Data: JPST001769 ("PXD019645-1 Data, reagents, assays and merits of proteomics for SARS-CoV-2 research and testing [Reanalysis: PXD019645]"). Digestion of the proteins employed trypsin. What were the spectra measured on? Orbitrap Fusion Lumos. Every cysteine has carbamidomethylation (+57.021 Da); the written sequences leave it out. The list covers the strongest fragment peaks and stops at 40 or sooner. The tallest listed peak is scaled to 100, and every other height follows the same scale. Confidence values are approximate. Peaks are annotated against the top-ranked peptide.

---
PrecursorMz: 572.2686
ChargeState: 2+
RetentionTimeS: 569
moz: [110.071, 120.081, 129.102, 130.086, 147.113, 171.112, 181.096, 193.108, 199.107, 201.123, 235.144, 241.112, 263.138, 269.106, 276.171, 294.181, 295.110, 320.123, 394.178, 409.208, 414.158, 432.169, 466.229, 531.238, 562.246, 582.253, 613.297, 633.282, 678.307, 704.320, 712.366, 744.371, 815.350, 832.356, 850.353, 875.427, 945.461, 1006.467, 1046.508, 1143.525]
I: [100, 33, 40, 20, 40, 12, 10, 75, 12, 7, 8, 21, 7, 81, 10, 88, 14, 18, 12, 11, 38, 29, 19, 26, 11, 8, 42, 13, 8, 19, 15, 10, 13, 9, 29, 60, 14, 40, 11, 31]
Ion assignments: 147.113: y1 +K; 294.181: y2 +F; 409.208: y3 +D; 466.229: y4 +G; 613.297: y5 +F; 712.366: y6 +V; 875.427: y7 +Y; 1006.467: y8 +M; 269.106: b2 +HM; 432.169: b3 +Y; 531.238: b4 +V; 678.307: b5 +F; 850.353: b7 +GD; 129.102: y1-H2O; 130.086: y1-NH3; 276.171: y2-H2O; 414.158: b3-H2O; 241.112: a2; 1143.525: precursor; 235.144: int YV-CO; 263.138: int YV; 295.110: int MY; 320.123: int FGD; 394.178: int MYV; 110.071: imm. H; 120.081: imm. F
Proposed sequence: HMYVFGDFK
Estimated confidence: confident
Modified residues: none
Theoretical neutral mass: 1142.5219 Da
Bond coverage: 8 of 8
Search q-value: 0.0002
Observed mass: 1142.523 Da